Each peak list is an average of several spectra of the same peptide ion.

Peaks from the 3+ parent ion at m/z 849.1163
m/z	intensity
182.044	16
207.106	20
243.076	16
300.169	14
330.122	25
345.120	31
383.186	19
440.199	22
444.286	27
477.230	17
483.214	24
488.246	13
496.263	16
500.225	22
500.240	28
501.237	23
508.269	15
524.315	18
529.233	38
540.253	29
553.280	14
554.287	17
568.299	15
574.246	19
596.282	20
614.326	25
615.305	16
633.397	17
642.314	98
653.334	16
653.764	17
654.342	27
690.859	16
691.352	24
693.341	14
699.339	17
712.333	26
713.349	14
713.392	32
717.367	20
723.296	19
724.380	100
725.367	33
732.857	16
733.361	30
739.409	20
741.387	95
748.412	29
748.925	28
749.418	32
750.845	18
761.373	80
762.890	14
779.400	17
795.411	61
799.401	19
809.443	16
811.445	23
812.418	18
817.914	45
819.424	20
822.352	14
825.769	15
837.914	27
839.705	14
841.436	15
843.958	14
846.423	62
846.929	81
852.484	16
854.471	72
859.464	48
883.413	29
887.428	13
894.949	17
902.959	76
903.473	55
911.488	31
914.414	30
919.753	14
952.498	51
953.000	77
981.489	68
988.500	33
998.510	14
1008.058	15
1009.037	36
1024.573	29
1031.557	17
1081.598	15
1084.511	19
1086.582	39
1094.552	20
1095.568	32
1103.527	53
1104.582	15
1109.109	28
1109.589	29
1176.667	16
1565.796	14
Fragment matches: 540.253 [y5]; 653.334 [y6]; 724.380 [y7]; 795.411 [y8]; 981.489 [y9]; 732.857 [y14(2+)]; 761.373 [y15(2+)]; 817.914 [y16(2+)]; 846.423 [y17(2+)]; 902.959 [y18(2+)]; 952.498 [y19(2+)]; 1009.037 [y20(2+)]; 1109.109 [y22(2+)]; 529.233 [b5]; 642.314 [b6]; 741.387 [b7]; 854.471 [b8]; 911.488 [b9]; 1024.573 [b10]; 1081.598 [b11]; 837.914 [y17-NH3(2+)]; 501.237 [a5]; 614.326 [a6]; 713.392 [a7]; 345.120 [PC(cam)S internal]; 383.186 [LGPD internal]; 846.929 [y17(2+)+i]; 903.473 [y18(2+)+i]; 953.000 [y19(2+)+i]
Proposed sequence: APC(cam)SLLVLGLGPDSALWAALNHGGR (99%)
Mods: carbamidomethylation on C3; Share of listed intensity explained: 49%; Bonds covered: 13 of 24; Order not shown by the fragments: A1-C3, S4-L5, P12-L16, N21-R25

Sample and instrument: The analysed material came from Zea mays. Fragmented by CID.